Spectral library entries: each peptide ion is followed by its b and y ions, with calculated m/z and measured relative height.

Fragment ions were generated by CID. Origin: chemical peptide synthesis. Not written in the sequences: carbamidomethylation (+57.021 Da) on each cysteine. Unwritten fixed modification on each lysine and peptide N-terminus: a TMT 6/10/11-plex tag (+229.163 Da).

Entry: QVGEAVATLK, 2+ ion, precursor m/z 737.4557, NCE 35
358.23 80 [b1]
376.28 48 [y1]
457.30 41 [b2]
489.36 34 [y2]
514.32 19 [b3]
590.41 54 [y3]
643.36 79 [b4]
661.44 100 [y4]
714.40 69 [b5]
760.51 42 [y5]
813.47 78 [b6]
831.55 69 [y6]
884.50 46 [b7]
960.59 18 [y7]
985.55 28 [b8]
1017.61 94 [y8]
1098.64 11 [b9]
1116.68 83 [y9]

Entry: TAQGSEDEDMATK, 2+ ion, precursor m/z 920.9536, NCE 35
331.22 12 [b1]
376.28 23 [y1]
402.26 16 [b2]
477.32 23 [y2]
530.31 28 [b3]
548.36 14 [y3]
587.34 11 [b4]
656.30 3 [y10²⁺]
674.37 16 [b5]
679.40 100 [y4]
720.33 2 [y11²⁺]
755.85 5 [y12²⁺]
794.43 22 [y5]
803.41 41 [b6]
923.47 6 [y6]
1038.50 22 [y7]
1047.48 17 [b8]
1162.51 88 [b9]
1167.54 9 [y8]
1254.57 19 [y9]
1293.55 14 [b10]
1311.59 31 [y10]
1364.58 17 [b11]
1439.65 3 [y11]
1465.63 9 [b12]
1510.69 14 [y12]

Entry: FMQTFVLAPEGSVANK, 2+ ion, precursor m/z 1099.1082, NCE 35
376.28 4 [y1]
377.24 4 [b1]
490.32 7 [y2]
508.28 6 [b2]
561.36 10 [y3]
636.34 13 [b3]
660.42 3 [y4]
737.39 14 [b4]
747.46 2 [y5]
804.48 16 [y6]
884.45 35 [b5]
933.52 4 [y7]
983.52 75 [b6]
1030.57 100 [y8]
1167.64 72 [b8]
1214.69 34 [y10]
1313.76 15 [y11]
1393.74 5 [b10]
1450.76 1 [b11]
1460.83 9 [y12]
1537.79 2 [b12]
1561.88 8 [y13]
1636.86 1 [b13]
1689.94 3 [y14]
1707.90 1 [b14]
1820.98 4 [y15]
1821.94 4 [b15]

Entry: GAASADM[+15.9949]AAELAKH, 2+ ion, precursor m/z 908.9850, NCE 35
287.19 1 [b1]
358.23 5 [b2]
429.27 8 [b3]
513.33 10 [y2]
516.30 5 [b4]
584.37 9 [y3]
587.34 5 [b5]
697.46 17 [y4]
702.36 50 [b6]
765.89 2 [y13²⁺]
826.50 7 [y5]
831.45 100 [b13²⁺]
849.40 5 [b7]
897.54 5 [y6]
920.43 2 [b8]
968.57 6 [y7]
991.47 4 [b9]
1115.61 17 [y8]
1120.51 8 [b10]
1230.64 3 [y9]
1233.60 6 [b11]
1301.67 3 [y10]
1304.64 6 [b12]
1388.70 3 [y11]
1459.74 2 [y12]
1661.89 3 [b13]

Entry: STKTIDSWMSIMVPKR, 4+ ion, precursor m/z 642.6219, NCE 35
266.69 5 [y2²⁺]
287.18 5 [y5³⁺]
315.22 5 [y3²⁺]
317.20 2 [b1]
364.75 5 [y4²⁺]
388.26 5 [b3²⁺]
418.25 2 [b2]
430.27 4 [y5²⁺]
438.78 11 [b4²⁺]
459.60 2 [y9³⁺]
486.81 5 [y6²⁺]
495.32 14 [b5²⁺]
530.33 9 [y7²⁺]
532.38 2 [y2]
552.84 66 [b6²⁺]
596.35 91 [b7²⁺]
598.33 4 [y13³⁺]
629.43 14 [y3]
689.39 100 [b8²⁺]
717.41 4 [y14³⁺]
728.50 7 [y4]
732.41 93 [y10²⁺]
751.10 11 [y15³⁺]
754.91 14 [b9²⁺]
775.51 4 [b3]
789.92 91 [y11²⁺]
798.43 39 [b10²⁺]
846.46 21 [y12²⁺]
854.97 12 [b11²⁺]
859.54 12 [y5]
876.56 12 [b4]
896.99 4 [y13²⁺]
920.49 14 [b12²⁺]
970.03 4 [b13²⁺]
972.62 4 [y6]
1018.55 7 [b14²⁺]
1059.65 7 [y7]
1104.67 2 [b6]
1190.70 2 [y8]
1191.70 4 [b7]
1377.78 2 [b8]

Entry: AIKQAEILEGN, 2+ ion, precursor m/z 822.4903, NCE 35
301.21 3 [b1]
414.29 2 [b2]
432.21 2 [y4]
485.83 3 [b5²⁺]
545.29 1 [y5]
550.35 42 [b6²⁺]
606.89 30 [b7²⁺]
615.85 1 [y9²⁺]
663.43 52 [b8²⁺]
672.39 3 [y10²⁺]
727.95 100 [b9²⁺]
745.37 3 [y7]
756.46 38 [b10²⁺]
771.55 8 [b3]
873.43 2 [y8]
899.61 3 [b4]
970.64 2 [b5]
1099.69 6 [b6]
1212.77 5 [b7]
1230.69 2 [y9]
1325.86 2 [b8]

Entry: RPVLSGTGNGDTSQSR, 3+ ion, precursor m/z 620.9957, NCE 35
262.15 3 [y2]
291.70 2 [b3²⁺]
348.24 4 [b4²⁺]
386.27 5 [b1]
390.21 4 [y3]
391.76 6 [b5²⁺]
420.27 6 [b6²⁺]
470.79 13 [b7²⁺]
477.24 15 [y4]
499.30 10 [b8²⁺]
511.73 1 [y10²⁺]
540.24 2 [y11²⁺]
556.32 21 [b9²⁺]
578.29 100 [y5]
582.39 4 [b3]
583.76 1 [y12²⁺]
584.84 19 [b10²⁺]
642.35 97 [b11²⁺]
692.87 6 [b12²⁺]
693.32 17 [y6]
695.48 5 [b4]
736.39 11 [b13²⁺]
738.36 2 [y15²⁺]
750.34 22 [y7]
782.51 4 [b5]
800.42 15 [b14²⁺]
839.53 4 [b6]
843.93 10 [b15²⁺]
864.38 11 [y8]
921.40 15 [y9]
940.58 2 [b7]
997.60 3 [b8]
1022.45 3 [y10]
1079.47 4 [y11]
1166.50 3 [y12]
1279.59 1 [y13]
1475.71 1 [y15]

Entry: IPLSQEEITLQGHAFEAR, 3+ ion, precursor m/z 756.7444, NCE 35
246.16 13 [y2]
343.25 84 [b1]
375.20 24 [y3]
394.20 5 [y7²⁺]
440.31 8 [b2]
458.23 16 [y8²⁺]
514.77 21 [y9²⁺]
522.27 16 [y4]
553.39 32 [b3]
565.29 24 [y10²⁺]
593.30 29 [y5]
621.83 42 [y11²⁺]
640.42 18 [b4]
686.35 29 [y12²⁺]
730.36 37 [y6]
768.48 3 [b5]
787.38 82 [y7]
814.90 5 [y14²⁺]
838.46 29 [b13²⁺]
858.42 21 [y15²⁺]
873.98 45 [b14²⁺]
897.52 18 [b6]
915.44 58 [y8]
947.52 24 [b15²⁺]
963.49 100 [y17²⁺]
1012.04 63 [b16²⁺]
1026.57 42 [b7]
1028.53 26 [y9]
1047.56 42 [b17²⁺]
1129.57 13 [y10]
1139.65 21 [b8]
1240.70 8 [b9]
1242.66 8 [y11]
1353.78 11 [b10]
1371.70 3 [y12]
1481.84 5 [b11]
1538.86 5 [b12]